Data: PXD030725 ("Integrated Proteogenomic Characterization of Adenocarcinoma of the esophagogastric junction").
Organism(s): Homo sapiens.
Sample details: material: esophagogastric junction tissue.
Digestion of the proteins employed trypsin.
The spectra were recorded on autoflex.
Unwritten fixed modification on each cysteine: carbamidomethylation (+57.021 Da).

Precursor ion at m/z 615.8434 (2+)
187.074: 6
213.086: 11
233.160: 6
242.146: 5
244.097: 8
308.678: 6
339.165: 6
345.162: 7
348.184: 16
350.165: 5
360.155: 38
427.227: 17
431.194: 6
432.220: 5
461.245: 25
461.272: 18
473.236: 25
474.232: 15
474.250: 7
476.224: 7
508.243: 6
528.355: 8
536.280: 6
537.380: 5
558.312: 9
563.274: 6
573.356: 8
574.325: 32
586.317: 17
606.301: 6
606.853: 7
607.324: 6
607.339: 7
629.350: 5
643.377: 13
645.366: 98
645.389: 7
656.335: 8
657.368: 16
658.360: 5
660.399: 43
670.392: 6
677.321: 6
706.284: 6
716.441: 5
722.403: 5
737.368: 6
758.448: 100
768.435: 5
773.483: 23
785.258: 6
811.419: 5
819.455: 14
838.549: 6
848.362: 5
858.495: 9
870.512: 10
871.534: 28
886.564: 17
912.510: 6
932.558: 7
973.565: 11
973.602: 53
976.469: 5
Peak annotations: 213.086 [b2], 360.155 [b3], 461.245 [y4], 473.236 [b4], 574.325 [y5], 586.317 [b5], 607.339 [p-NH3²⁺], 645.366 [y6], 657.368 [b6], 758.448 [y7], 871.534 [y8]
Suggested sequence: [+26.0157]-EGFLLALTQGR
Reliability: 0.90
Calculated monoisotopic mass: 1229.6768 Da
Precursor error: -3.7 ppm
Share of listed intensity explained: 44%
Bond coverage: 6 of 10
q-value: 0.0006
Organism: Homo sapiens